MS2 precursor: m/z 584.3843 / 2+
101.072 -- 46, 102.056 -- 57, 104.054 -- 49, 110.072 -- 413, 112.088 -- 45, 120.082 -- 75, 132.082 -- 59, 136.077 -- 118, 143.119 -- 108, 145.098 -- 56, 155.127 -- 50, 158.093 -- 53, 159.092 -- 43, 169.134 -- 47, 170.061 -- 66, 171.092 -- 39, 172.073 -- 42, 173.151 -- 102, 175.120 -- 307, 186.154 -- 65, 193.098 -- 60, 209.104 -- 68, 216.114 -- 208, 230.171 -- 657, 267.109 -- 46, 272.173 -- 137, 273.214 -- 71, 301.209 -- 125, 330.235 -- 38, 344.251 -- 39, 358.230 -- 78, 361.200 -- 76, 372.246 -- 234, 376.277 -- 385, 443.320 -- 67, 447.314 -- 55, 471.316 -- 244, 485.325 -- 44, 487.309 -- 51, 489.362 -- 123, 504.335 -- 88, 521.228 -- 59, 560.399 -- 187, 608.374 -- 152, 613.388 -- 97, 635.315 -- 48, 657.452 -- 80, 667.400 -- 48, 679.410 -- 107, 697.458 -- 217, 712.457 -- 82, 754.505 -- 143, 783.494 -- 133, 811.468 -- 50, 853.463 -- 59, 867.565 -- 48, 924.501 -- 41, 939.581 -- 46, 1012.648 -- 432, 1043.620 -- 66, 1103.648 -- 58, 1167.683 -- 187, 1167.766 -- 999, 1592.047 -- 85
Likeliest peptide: (tmt)-AAVHALK(tmt)
Estimated probability: 99%
Close rivals: nothing close
Explained intensity: 50%; Bonds covered: 6 of 6; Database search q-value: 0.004; Species: Cupriavidus necator; Precursor neutral mass: 1166.754 Da; Order not fixed by the main ion series: none
Ion assignments:
101.072 -- 46 (n/a), 102.056 -- 57 (n/a), 104.054 -- 49 (n/a), 110.072 -- 413 (immonium H), 112.088 -- 45 (n/a), 120.082 -- 75 (n/a), 132.082 -- 59 (n/a), 136.077 -- 118 (n/a), 143.119 -- 108 (n/a), 145.098 -- 56 (n/a), 155.127 -- 50 (n/a), 158.093 -- 53 (n/a), 159.092 -- 43 (n/a), 169.134 -- 47 (n/a), 170.061 -- 66 (n/a), 171.092 -- 39 (n/a), 172.073 -- 42 (n/a), 173.151 -- 102 (n/a), 175.120 -- 307 (n/a), 186.154 -- 65 (n/a), 193.098 -- 60 (n/a), 209.104 -- 68 (n/a), 216.114 -- 208 (n/a), 230.171 -- 657 (cleaved tag), 267.109 -- 46 (n/a), 272.173 -- 137 (n/a), 273.214 -- 71 (a1), 301.209 -- 125 (b1), 330.235 -- 38 (n/a), 344.251 -- 39 (a2), 358.230 -- 78 (n/a), 361.200 -- 76 (n/a), 372.246 -- 234 (b2), 376.277 -- 385 (y1), 443.320 -- 67 (a3), 447.314 -- 55 (n/a), 471.316 -- 244 (b3), 485.325 -- 44 (n/a), 487.309 -- 51 (n/a), 489.362 -- 123 (y2), 504.335 -- 88 (n/a), 521.228 -- 59 (n/a), 560.399 -- 187 (y3), 608.374 -- 152 (b4), 613.388 -- 97 (n/a), 635.315 -- 48 (n/a), 657.452 -- 80 (n/a), 667.400 -- 48 (n/a), 679.410 -- 107 (b5), 697.458 -- 217 (y4), 712.457 -- 82 (n/a), 754.505 -- 143 (n/a), 783.494 -- 133 (n/a), 811.468 -- 50 (n/a), 853.463 -- 59 (n/a), 867.565 -- 48 (y6), 924.501 -- 41 (n/a), 939.581 -- 46 (n/a), 1012.648 -- 432 (n/a), 1043.620 -- 66 (n/a), 1103.648 -- 58 (n/a), 1167.683 -- 187 (n/a), 1167.766 -- 999 (precursor), 1592.047 -- 85 (n/a)

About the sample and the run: Sample origin: Cupriavidus necator H16. Conditions of this sample: strain: H16; material: cells. The proteins had been digested by trypsin. Which instrument? Q Exactive. These are deconvoluted peaks, so an ion of higher charge, the precursor included, can appear at its 1+ m/z.